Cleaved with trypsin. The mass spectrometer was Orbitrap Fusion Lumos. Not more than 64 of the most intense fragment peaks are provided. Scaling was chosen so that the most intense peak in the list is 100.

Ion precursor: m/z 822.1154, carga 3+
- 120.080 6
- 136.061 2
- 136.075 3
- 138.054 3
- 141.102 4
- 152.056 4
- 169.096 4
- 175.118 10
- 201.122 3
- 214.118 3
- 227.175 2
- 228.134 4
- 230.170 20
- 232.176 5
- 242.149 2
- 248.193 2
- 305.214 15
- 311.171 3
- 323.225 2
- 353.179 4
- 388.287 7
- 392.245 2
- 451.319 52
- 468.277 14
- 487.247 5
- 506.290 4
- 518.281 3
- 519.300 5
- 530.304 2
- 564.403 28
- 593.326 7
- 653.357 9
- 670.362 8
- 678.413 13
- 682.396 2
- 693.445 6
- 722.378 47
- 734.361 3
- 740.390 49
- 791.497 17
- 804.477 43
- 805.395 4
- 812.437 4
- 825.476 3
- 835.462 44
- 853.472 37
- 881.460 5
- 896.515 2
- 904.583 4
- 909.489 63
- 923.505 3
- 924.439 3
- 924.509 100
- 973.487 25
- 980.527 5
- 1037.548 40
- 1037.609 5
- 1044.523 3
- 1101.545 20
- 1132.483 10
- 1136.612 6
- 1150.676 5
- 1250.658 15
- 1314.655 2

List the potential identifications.
[TMTpro]-SNFSLAILNVGAPAAGM[Oxidation]NAAVR, 0.99

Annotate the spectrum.
Imm-F	120.080
int(AP-CO)	141.102
int(AP)	169.096
y_1	175.118
int(SL)	201.122
int(NV)	214.118
int(IL)	227.175
int(LN)	228.134
int(AAV)	242.149
intact tag	305.214
int(APAA)	311.171
b_1	392.245
y_10^2	487.247
b_2	506.290
y_5	530.304
b_3	653.357
y_7-CH4SO	670.362
b_4-H2O	722.378
y_7	734.361
b_4	740.390
y_8	805.395
y_9-CH4SO	812.437
a_5	825.476
b_5-H2O	835.462
b_5	853.472
a_6	896.515
y_10-CH4SO	909.489
b_6	924.509
y_10	973.487
y_11-CH4SO	980.527
y_12-CH4SO	1037.548
y_11	1044.523
y_12	1101.545
y_13-CH4SO	1136.612
b_8	1150.676
y_14-CH4SO	1250.658
y_14	1314.655

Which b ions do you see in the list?
b1, b2, b3, b4, b5, b6 and b8.

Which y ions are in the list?
y1, y5, y7, y8, y10, y11, y12 and y14.